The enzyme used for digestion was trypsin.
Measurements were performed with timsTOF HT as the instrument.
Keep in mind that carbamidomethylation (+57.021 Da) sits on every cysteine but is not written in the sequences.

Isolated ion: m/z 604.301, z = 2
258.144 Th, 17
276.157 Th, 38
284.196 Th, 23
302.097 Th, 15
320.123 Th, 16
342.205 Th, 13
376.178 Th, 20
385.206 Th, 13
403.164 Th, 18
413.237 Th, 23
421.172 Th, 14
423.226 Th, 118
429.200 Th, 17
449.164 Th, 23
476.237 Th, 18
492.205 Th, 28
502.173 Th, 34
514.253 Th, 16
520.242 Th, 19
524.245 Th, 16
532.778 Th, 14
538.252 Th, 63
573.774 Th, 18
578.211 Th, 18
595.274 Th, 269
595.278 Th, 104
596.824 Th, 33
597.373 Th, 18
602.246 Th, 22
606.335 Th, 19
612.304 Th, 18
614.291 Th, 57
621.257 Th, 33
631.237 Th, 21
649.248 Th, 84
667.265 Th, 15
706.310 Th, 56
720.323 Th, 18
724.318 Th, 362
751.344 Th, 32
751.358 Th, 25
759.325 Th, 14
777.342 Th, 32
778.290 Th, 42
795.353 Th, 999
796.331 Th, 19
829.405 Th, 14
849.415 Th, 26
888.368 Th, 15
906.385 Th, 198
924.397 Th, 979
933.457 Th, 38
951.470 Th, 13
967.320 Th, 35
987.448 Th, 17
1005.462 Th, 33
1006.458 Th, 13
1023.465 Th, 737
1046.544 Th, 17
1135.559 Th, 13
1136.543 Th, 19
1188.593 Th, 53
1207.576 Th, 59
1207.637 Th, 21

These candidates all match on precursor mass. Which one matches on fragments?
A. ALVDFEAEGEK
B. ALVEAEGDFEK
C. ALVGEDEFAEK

Candidate B: ALVEAEGDFEK. Tally of matched b and y ions: 5 for A, 11 for B and 5 for C.

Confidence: almost certain
What each peak is: 258.144 (y2-H2O) | 276.157 (y2) | 284.196 (b3) | 302.097 (internal-EGD) | 320.123 (internal-GDF) | 342.205 (internal-LVE) | 413.237 (b4) | 423.226 (y3) | 429.200 (internal-VEAE) | 449.164 (internal-EGDF) | 520.242 (y4-H2O) | 538.252 (y4) | 595.274 (y5) | 706.310 (y6-H2O) | 724.318 (y6) | 777.342 (y7-H2O) | 795.353 (y7) | 906.385 (y8-H2O) | 924.397 (y8) | 1005.462 (y9-H2O) | 1006.458 (y9-H2O isotope) | 1023.465 (y9) | 1136.543 (y10)